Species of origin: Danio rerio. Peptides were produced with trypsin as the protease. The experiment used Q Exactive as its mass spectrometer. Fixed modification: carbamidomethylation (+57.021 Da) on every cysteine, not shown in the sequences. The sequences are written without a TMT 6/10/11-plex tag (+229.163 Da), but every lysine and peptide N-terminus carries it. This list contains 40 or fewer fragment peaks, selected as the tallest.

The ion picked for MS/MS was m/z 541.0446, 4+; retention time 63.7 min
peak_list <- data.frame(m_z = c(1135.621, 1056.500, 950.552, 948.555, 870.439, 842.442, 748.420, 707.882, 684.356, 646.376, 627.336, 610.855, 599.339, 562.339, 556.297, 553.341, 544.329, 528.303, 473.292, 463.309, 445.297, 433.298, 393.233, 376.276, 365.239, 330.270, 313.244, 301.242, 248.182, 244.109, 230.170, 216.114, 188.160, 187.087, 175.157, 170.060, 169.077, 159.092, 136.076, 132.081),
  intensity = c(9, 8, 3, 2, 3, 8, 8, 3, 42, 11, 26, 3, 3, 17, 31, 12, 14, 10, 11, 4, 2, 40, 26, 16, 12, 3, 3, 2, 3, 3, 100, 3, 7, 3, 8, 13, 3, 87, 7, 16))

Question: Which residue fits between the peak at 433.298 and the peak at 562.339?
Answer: It works out to 129.041, which fits glutamate (E) (residue mass 129.043).

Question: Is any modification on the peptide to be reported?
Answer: Nope.

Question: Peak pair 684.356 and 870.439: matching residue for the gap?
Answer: A difference of 186.083 is observed; it matches tryptophan (W), residue mass 186.079.

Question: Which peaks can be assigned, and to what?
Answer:
* 376.276 = y1
* 433.298 = y2
* 562.339 = y3
* 748.420 = y4
* 553.341 = y5 2+
* 610.855 = y6 2+
* 646.376 = y7 2+
* 393.233 = b1
* 556.297 = b2
* 627.336 = b3
* 684.356 = b4
* 870.439 = b5
* 1056.500 = b7
* 544.329 = y3-H2O
* 365.239 = a1
* 528.303 = a2
* 599.339 = a3
* 842.442 = a5
* 216.114 = internal GW-CO
* 244.109 = internal GW
* 445.297 = internal DK-CO
* 473.292 = internal DK
* 136.076 = imm(Y)
* 159.092 = imm(W)
* 230.170 = tag ion

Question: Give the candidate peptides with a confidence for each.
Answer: YYAGWADKWEGK
How sure: confident

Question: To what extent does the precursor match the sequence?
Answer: The error is -5.5 ppm relative to the theoretical m/z of 541.0476.